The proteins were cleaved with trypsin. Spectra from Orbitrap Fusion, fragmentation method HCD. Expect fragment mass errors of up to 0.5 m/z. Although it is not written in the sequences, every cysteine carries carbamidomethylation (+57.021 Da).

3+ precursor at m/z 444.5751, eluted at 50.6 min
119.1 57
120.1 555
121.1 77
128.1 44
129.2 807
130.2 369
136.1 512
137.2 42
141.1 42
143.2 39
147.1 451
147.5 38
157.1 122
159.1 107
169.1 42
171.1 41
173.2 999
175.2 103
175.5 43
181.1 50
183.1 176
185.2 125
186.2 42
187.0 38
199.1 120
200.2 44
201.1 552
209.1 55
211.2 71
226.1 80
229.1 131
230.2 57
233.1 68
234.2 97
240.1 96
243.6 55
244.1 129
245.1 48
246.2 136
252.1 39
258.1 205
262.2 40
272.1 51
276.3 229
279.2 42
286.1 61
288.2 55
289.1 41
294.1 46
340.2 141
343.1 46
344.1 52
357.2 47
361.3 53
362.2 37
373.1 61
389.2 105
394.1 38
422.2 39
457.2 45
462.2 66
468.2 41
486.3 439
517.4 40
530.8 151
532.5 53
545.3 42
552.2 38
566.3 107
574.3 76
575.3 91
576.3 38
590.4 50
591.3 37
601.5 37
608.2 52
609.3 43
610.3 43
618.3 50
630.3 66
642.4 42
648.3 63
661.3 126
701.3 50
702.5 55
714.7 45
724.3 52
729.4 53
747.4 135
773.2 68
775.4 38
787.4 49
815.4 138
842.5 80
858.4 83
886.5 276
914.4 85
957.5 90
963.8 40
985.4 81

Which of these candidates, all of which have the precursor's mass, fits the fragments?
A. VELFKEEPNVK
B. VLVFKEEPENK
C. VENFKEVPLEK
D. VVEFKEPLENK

C - VENFKEVPLEK. The number of matched b and y ions is 7 for A, 4 for B, 13 for C and 4 for D.

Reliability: very high, 99%
Fragment annotation:
- y1 +K, 147.1
- y2 +E, 276.3
- y3 +L, 389.2
- y4 +P, 486.3
- y7 +KEV, 842.5
- b2 +VE, 229.1
- b3 +N, 343.1
- b5 +FK, 618.3
- b6 +E, 747.4
- y1-H2O, 129.2
- y2-H2O, 258.1
- b6-H2O, 729.4
- a2, 201.1
- Imm-F, 120.1